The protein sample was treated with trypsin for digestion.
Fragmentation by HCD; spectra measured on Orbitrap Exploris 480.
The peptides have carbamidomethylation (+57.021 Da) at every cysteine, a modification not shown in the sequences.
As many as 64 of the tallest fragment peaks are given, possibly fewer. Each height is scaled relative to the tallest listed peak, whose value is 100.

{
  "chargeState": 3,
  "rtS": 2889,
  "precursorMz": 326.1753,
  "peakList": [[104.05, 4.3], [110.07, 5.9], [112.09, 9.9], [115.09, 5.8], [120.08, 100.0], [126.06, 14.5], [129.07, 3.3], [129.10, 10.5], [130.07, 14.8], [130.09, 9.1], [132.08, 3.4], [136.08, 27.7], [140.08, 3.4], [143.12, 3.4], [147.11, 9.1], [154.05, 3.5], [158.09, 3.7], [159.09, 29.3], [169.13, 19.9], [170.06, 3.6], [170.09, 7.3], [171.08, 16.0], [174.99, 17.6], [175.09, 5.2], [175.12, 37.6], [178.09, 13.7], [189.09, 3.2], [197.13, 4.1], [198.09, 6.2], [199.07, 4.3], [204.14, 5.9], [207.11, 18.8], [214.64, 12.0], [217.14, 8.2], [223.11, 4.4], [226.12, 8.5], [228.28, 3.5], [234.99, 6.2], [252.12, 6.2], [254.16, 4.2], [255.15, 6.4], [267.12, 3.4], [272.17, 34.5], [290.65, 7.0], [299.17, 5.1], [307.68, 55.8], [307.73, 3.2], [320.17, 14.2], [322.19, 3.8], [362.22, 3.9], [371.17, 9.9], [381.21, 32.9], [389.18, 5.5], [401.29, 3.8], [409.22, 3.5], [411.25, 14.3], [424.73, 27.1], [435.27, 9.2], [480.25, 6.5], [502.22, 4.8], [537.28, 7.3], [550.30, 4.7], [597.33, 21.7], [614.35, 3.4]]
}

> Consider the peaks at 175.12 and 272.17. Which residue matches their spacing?
The spacing of 97.05 matches proline (P), whose residue mass is 97.05.

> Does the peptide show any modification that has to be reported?
Negative.

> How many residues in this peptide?
A total of 7 residues.

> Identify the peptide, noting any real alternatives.
QSFWRPR
Probability correct: 0.99

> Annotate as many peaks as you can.
175.12 (y1+) | 272.17 (y2+) | 214.64 (y3++) | 614.35 (y4+) | 307.68 (y4++) | 381.21 (y5++) | 424.73 (y6++) | 158.09 (y1-NH3+) | 254.16 (y2-H2O+) | 255.15 (y2-NH3+) | 411.25 (y3-NH3+) | 597.33 (y4-NH3+) | 299.17 (y4-NH3++) | 198.09 (b2-H2O+) | 199.07 (b2-NH3+) | 320.17 (precursor-H2O+++) | 112.09 (immonium R-NH3) | 120.08 (immonium F) | 159.09 (immonium W)

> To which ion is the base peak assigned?
You are looking at immonium F at m/z 120.08, which corresponds to the immonium ion of phenylalanine.

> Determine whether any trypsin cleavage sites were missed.
Missed cleavages: none.

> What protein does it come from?
Neprilysin-2 (692506, A0A8R2C805), residues 40 to 46; the same sequence is also encoded elsewhere (other genes: 1).

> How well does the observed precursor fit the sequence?
The theoretical m/z is 326.1752, which gives an error of +0.2 ppm.